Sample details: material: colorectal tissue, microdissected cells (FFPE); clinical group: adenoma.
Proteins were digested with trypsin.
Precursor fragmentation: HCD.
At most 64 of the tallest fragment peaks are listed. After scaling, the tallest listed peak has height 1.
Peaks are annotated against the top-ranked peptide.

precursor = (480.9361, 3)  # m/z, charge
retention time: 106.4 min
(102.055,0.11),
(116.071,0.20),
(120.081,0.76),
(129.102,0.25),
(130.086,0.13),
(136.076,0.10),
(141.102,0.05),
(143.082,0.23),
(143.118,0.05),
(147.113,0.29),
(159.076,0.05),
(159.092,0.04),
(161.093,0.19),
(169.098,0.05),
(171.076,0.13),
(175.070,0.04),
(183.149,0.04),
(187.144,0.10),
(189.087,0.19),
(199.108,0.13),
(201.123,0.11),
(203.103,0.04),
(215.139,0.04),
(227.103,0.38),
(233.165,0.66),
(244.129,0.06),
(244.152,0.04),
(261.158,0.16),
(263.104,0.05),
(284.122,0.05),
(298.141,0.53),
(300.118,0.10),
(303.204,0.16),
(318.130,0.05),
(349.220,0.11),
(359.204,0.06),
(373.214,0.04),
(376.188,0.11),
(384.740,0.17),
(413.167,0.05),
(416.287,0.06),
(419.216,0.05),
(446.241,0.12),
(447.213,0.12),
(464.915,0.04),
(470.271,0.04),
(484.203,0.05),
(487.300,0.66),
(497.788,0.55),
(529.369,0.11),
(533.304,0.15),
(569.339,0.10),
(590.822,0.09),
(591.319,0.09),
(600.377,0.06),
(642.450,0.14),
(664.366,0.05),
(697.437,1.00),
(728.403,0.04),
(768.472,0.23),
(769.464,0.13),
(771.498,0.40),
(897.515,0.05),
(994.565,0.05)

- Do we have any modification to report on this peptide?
  The answer is no.

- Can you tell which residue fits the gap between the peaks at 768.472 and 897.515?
  They sit 129.043 apart, and that matches glutamate (E) (residue mass 129.043).

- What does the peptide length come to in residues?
  The peptide is 13 residues long.

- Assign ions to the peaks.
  {"imm(E)": 102.055, "imm(F)": 120.081, "y1-H2O": 129.102, "y1-NH3": 130.086, "int. AP-CO": 141.102, "y1": 147.113, "int. AP": 169.098, "int. PE-CO": 199.108, "int. PE": 227.103, "a2": 233.165, "y4++": 244.152, "b2": 261.158, "int. FD": 263.104, "int. DAP": 284.122, "int. APE": 298.141, "y6++": 349.220, "y3-NH3": 373.214, "b3": 376.188, "y7++": 384.740, "int. DAPE": 413.167, "y4-NH3": 470.271, "y4": 487.300, "y9++": 497.788, "y10++": 533.304, "y11++": 590.822, "y11++ M+1": 591.319, "y5": 600.377, "y12++": 664.366, "y6": 697.437, "y7": 768.472, "y8": 897.515, "y9": 994.565}

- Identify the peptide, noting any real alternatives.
  LFDAPEAPLPSRK (99%)